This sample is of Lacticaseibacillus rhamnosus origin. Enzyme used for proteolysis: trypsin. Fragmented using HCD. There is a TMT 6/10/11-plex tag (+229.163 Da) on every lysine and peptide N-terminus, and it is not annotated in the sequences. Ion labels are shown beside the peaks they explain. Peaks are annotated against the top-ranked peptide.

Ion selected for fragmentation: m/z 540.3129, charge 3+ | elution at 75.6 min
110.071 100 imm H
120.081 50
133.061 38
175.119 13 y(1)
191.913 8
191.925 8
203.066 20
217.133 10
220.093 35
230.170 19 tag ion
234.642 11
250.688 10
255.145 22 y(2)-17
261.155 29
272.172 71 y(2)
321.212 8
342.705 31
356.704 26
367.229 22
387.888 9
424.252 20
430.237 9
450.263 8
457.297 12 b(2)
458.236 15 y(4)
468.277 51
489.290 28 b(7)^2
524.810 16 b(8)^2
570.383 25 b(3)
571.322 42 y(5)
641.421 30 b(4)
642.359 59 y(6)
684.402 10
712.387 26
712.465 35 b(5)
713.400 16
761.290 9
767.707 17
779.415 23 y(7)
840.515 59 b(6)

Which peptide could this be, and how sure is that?
LNLAAQHALGEPR, very strong

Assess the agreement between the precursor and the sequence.
From the calculated m/z, 540.3124, an error of +0.9 ppm follows.